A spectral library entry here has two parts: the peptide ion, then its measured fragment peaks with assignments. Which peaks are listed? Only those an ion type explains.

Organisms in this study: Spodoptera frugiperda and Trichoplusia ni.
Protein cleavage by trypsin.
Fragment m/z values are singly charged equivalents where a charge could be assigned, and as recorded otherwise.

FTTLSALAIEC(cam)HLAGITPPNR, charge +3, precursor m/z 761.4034
m/z: 1819.95 I: 28 annotation: y17
m/z: 1732.92 I: 14 annotation: y16
m/z: 1661.88 I: 16 annotation: y15
m/z: 1548.80 I: 51 annotation: y14
m/z: 1477.76 I: 36 annotation: y13
m/z: 1364.67 I: 53 annotation: y12
m/z: 1235.63 I: 53 annotation: y11
m/z: 1075.60 I: 46 annotation: y10
m/z: 938.54 I: 59 annotation: y9
m/z: 825.46 I: 100 annotation: y8
m/z: 754.42 I: 70 annotation: y7
m/z: 697.40 I: 12 annotation: y6
m/z: 584.31 I: 56 annotation: y5
m/z: 483.27 I: 100 annotation: y4
m/z: 466.24 I: 21 annotation: y4-NH3
m/z: 343.20 I: 24 annotation: internal-SALA
m/z: 332.16 I: 67 annotation: b3-H2O
m/z: 272.16 I: 25 annotation: internal-LSA
m/z: 254.15 I: 11 annotation: internal-LSA-H2O
m/z: 249.12 I: 24 annotation: b2
m/z: 231.11 I: 47 annotation: b2-H2O
m/z: 221.13 I: 46 annotation: a2
m/z: 215.14 I: 16 annotation: internal-TL
m/z: 187.14 I: 34 annotation: internal-TL-CO
m/z: 185.13 I: 14 annotation: internal-AL
m/z: 175.12 I: 19 annotation: y1
m/z: 157.13 I: 11 annotation: internal-AL-CO
m/z: 120.08 I: 99 annotation: imm. F
m/z: 110.07 I: 23 annotation: imm. H
Assignment confidence: almost certain

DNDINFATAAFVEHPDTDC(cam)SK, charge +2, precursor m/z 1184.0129
m/z: 1795.79 I: 8 annotation: y16
m/z: 1648.73 I: 21 annotation: y15
m/z: 1577.69 I: 24 annotation: y14
m/z: 1476.64 I: 16 annotation: y13
m/z: 1405.61 I: 25 annotation: y12
m/z: 1334.57 I: 23 annotation: y11
m/z: 1187.50 I: 18 annotation: y10
m/z: 1088.43 I: 14 annotation: y9
m/z: 1070.42 I: 8 annotation: y9-H2O
m/z: 959.39 I: 26 annotation: y8
m/z: 941.38 I: 16 annotation: y8-H2O
m/z: 822.33 I: 100 annotation: y7
m/z: 804.32 I: 10 annotation: y7-H2O
m/z: 773.31 I: 6 annotation: b7-NH3
m/z: 725.27 I: 6 annotation: y6
m/z: 719.30 I: 12 annotation: b6
m/z: 702.28 I: 6 annotation: b6-NH3
m/z: 610.25 I: 20 annotation: y5
m/z: 589.19 I: 5 annotation: internal-PDTDC(cam)
m/z: 572.23 I: 7 annotation: b5
m/z: 555.21 I: 6 annotation: b5-NH3
m/z: 509.20 I: 6 annotation: y4
m/z: 458.19 I: 11 annotation: b4
m/z: 430.19 I: 8 annotation: a4
m/z: 394.18 I: 17 annotation: y3
m/z: 345.10 I: 95 annotation: b3
m/z: 343.16 I: 9 annotation: internal-NDI
m/z: 333.16 I: 5 annotation: internal-NFA
m/z: 328.08 I: 14 annotation: b3-NH3
m/z: 327.09 I: 6 annotation: b3-H2O
m/z: 262.12 I: 11 annotation: internal-NF
m/z: 234.12 I: 5 annotation: internal-NF-CO
m/z: 230.08 I: 24 annotation: b2
m/z: 228.13 I: 5 annotation: internal-IN
m/z: 120.08 I: 8 annotation: imm. F
m/z: 110.07 I: 5 annotation: imm. H
Assignment confidence: almost certain

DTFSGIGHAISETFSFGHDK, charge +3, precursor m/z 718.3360
m/z: 1936.91 I: 5 annotation: y18
m/z: 1789.85 I: 12 annotation: y17
m/z: 1702.82 I: 5 annotation: y16
m/z: 1532.71 I: 6 annotation: y14
m/z: 1475.69 I: 6 annotation: y13
m/z: 1338.63 I: 14 annotation: y12
m/z: 1267.59 I: 14 annotation: y11
m/z: 1154.51 I: 21 annotation: y10
m/z: 1067.48 I: 5 annotation: y9
m/z: 938.44 I: 11 annotation: y8
m/z: 886.41 I: 7 annotation: b9
m/z: 837.39 I: 12 annotation: y7
m/z: 690.32 I: 21 annotation: y6
m/z: 603.29 I: 12 annotation: y5
m/z: 456.22 I: 14 annotation: y4
m/z: 399.20 I: 10 annotation: y3
m/z: 379.21 I: 4 annotation: internal-IGHA
m/z: 346.14 I: 11 annotation: b3-H2O
m/z: 266.12 I: 11 annotation: internal-GHA
m/z: 262.14 I: 8 annotation: y2
m/z: 253.09 I: 6 annotation: internal-HD
m/z: 235.11 I: 5 annotation: internal-FS
m/z: 217.08 I: 22 annotation: b2
m/z: 209.10 I: 6 annotation: internal-HA
m/z: 207.11 I: 6 annotation: internal-FS-CO
m/z: 199.07 I: 9 annotation: b2-H2O
m/z: 195.09 I: 14 annotation: internal-GH
m/z: 189.09 I: 36 annotation: a2
m/z: 167.09 I: 7 annotation: internal-GH-CO
m/z: 120.08 I: 100 annotation: imm. F
m/z: 110.07 I: 21 annotation: imm. H
Assignment confidence: almost certain

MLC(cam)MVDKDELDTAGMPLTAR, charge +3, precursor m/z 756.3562
m/z: 1389.67 I: 6 annotation: y13
m/z: 1122.46 I: 9 annotation: b9
m/z: 1032.51 I: 20 annotation: y10
m/z: 917.49 I: 22 annotation: y9
m/z: 816.44 I: 23 annotation: y8
m/z: 745.40 I: 78 annotation: y7
m/z: 688.38 I: 11 annotation: y6
m/z: 557.34 I: 100 annotation: y5
m/z: 540.32 I: 8 annotation: y5-NH3
m/z: 460.29 I: 6 annotation: y4
m/z: 405.16 I: 30 annotation: b3
m/z: 391.15 I: 8 annotation: internal-C(cam)MV
m/z: 347.20 I: 8 annotation: y3
m/z: 330.18 I: 5 annotation: y3-NH3
m/z: 292.08 I: 11 annotation: internal-C(cam)M
m/z: 274.12 I: 6 annotation: internal-LC(cam)
m/z: 264.08 I: 8 annotation: internal-C(cam)M-CO
m/z: 245.13 I: 14 annotation: b2
m/z: 230.11 I: 5 annotation: internal-TAG
m/z: 217.14 I: 55 annotation: a2
m/z: 215.14 I: 5 annotation: internal-LT
m/z: 211.14 I: 5 annotation: internal-PL
m/z: 183.15 I: 7 annotation: internal-PL-CO
m/z: 175.12 I: 24 annotation: y1
m/z: 173.09 I: 5 annotation: internal-TA
m/z: 133.04 I: 24 annotation: imm. C(cam)
Assignment confidence: almost certain

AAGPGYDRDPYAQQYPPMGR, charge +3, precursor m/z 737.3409
m/z: 2067.94 I: 6 annotation: y18
m/z: 1913.86 I: 7 annotation: y16
m/z: 1578.75 I: 6 annotation: y13
m/z: 1362.61 I: 5 annotation: b13
m/z: 1234.55 I: 12 annotation: b12
m/z: 1206.55 I: 5 annotation: a12
m/z: 1163.51 I: 15 annotation: b11
m/z: 1135.52 I: 10 annotation: a11
m/z: 1047.50 I: 6 annotation: y9
m/z: 976.47 I: 7 annotation: y8
m/z: 959.44 I: 6 annotation: y8-NH3
m/z: 903.40 I: 9 annotation: b9
m/z: 848.41 I: 17 annotation: y7
m/z: 831.38 I: 5 annotation: y7-NH3
m/z: 720.35 I: 31 annotation: y6
m/z: 704.30 I: 7 annotation: internal-PGYDRD
m/z: 557.29 I: 100 annotation: y5
m/z: 540.26 I: 9 annotation: y5-NH3
m/z: 460.23 I: 20 annotation: y4
m/z: 200.10 I: 8 annotation: b3
m/z: 175.12 I: 8 annotation: y1
m/z: 155.08 I: 6 annotation: internal-GP
m/z: 143.08 I: 8 annotation: b2
m/z: 136.08 I: 21 annotation: imm. Y
m/z: 115.09 I: 9 annotation: a2
Assignment confidence: almost certain